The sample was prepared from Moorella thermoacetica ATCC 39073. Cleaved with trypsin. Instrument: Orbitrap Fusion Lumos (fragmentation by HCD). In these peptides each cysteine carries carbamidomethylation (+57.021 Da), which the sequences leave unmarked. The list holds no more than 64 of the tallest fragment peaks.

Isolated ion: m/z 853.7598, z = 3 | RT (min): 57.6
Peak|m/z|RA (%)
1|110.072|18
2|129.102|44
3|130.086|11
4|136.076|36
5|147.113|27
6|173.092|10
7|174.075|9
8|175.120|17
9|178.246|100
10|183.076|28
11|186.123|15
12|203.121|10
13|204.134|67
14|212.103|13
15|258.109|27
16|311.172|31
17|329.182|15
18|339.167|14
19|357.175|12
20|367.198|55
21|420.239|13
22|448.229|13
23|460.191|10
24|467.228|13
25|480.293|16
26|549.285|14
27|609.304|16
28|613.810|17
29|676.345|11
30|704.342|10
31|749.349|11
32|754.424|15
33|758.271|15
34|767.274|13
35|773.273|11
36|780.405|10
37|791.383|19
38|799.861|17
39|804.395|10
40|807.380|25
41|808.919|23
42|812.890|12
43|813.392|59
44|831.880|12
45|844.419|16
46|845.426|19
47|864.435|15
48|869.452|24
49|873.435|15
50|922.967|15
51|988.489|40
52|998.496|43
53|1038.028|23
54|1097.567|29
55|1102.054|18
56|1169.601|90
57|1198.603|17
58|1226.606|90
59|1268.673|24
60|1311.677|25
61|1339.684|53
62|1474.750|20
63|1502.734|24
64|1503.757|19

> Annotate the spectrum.
110.072 is imm. H, 129.102 is y_1-H2O, 130.086 is y_1-NH3, 147.113 is y_1, 173.092 is a_2, 183.076 is b_2-H2O, 212.103 is int(GPG), 258.109 is b_3, 329.182 is a_4, 339.167 is b_4-H2O, 357.175 is b_4, 467.228 is b_5-H2O, 780.405 is y_14²⁺, 808.919 is y_15²⁺, 845.426 is y_7, 864.435 is y_16-H2O²⁺, 873.435 is y_16²⁺, 922.967 is y_17²⁺, 988.489 is y_18²⁺, 1038.028 is y_19²⁺, 1102.054 is y_20²⁺, 1169.601 is y_10, 1268.673 is y_11

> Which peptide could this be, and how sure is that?
EAGVQVMVEGPGHVPLNHVETTMK [very strong]